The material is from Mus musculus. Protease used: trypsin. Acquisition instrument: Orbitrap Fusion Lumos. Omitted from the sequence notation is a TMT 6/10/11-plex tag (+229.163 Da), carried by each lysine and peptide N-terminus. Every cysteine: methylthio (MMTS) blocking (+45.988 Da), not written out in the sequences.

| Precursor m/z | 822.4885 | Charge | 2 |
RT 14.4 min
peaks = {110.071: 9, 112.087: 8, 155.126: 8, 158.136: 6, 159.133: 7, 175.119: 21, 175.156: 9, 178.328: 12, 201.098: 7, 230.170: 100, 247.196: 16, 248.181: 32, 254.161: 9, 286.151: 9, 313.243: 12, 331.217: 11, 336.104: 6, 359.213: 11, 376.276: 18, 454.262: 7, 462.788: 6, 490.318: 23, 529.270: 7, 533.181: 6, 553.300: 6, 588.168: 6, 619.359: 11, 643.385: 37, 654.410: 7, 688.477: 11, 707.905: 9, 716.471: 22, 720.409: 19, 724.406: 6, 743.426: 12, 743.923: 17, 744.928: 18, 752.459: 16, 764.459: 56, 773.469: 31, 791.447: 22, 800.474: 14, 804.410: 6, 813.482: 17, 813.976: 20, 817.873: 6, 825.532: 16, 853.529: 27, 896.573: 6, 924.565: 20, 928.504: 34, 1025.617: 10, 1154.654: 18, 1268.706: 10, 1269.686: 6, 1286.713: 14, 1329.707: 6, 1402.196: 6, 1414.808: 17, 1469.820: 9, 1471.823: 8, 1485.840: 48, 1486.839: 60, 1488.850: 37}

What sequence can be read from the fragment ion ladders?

The neutral mass of the precursor (m/z 822.4885, 2+) is 1642.962 Da.

The y series is read from the C-terminus and starts from water plus a proton (19.018):
y1 376.276: +357.258 = K(+229.16)
y2 490.318: +114.042 = N
y3 619.359: +129.041 = E
y4 720.409: +101.050 = T
y5 791.447: +71.038 = A
y6 928.504: +137.057 = H
Interval from the last y ion to the full peptide (MH+): 715.47 = possibly E + K(+229.16), after taking off the terminal +229.16

b series (read from the N-terminus; start 1.007, a proton):
b1 359.213: +358.206 = E with the terminal +229.16
b2 716.471: +357.258 = K(+229.16)
b3 853.529: +137.058 = H
b4 924.565: +71.036 = A
b5 1025.617: +101.052 = T
b6 1154.654: +129.037 = E
b7 1268.706: +114.052 = N
Difference between MH+ less water and the last b ion: 357.25 = K(+229.16)

The peptide comes out as EKHATENK, calculated mass 1642.961 Da.

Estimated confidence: 99%
Ion assignments: 110.07 [immonium H], 230.17 [tag ion], 331.22 [a1], 359.21 [b1], 376.28 [y1], 462.79 [b4++], 490.32 [y2], 619.36 [y3], 643.39 [y7++], 688.48 [a2], 716.47 [b2], 720.41 [y4], 791.45 [y5], 813.48 [precursor-H2O++], 813.98 [precursor-NH3++], 825.53 [a3], 853.53 [b3], 896.57 [a4], 924.57 [b4], 928.50 [y6], 1025.62 [b5], 1154.65 [b6], 1268.71 [b7]